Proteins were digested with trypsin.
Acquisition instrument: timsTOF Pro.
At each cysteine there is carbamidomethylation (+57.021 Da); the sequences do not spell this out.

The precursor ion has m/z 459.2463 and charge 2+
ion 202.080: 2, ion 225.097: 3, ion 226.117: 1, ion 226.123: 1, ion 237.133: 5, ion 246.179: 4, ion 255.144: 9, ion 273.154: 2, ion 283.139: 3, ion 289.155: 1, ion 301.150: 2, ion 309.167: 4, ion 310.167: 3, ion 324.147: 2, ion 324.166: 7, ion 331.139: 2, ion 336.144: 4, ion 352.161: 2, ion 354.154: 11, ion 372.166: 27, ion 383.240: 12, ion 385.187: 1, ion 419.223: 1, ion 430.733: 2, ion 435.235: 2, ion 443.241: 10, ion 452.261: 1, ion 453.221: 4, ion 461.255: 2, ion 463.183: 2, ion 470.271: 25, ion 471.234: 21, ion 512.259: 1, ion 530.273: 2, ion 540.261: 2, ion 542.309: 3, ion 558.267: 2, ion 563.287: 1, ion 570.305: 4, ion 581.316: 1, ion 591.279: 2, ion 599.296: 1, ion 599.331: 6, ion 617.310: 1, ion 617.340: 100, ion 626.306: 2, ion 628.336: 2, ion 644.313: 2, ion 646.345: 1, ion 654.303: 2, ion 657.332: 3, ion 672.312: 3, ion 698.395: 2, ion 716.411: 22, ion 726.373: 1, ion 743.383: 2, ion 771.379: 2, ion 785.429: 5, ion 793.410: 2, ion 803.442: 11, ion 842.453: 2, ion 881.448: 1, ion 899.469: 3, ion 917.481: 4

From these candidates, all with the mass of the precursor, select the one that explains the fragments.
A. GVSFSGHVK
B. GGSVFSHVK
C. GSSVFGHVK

Pick B, GGSVFSHVK.

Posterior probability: 0.99
Peak identities: 246.179 is y2; 383.240 is y3; 470.271 is y4; 617.340 is y5; 716.411 is y6; 803.442 is y7; 430.733 is y8^2+; 202.080 is b3; 301.150 is b4; 672.312 is b7; 771.379 is b8; 452.261 is y4-H2O; 599.331 is y5-H2O; 698.395 is y6-H2O; 785.429 is y7-H2O; 842.453 is y8-H2O; 283.139 is b4-H2O; 654.303 is b7-H2O; 273.154 is a4; 644.313 is a7; 743.383 is a8; 917.481 is p; 225.097 is int. SH; 237.133 is int. HV; 324.166 is int. SHV; 354.154 is int. FSH-H2O; 372.166 is int. FSH; 471.234 is int. VFSH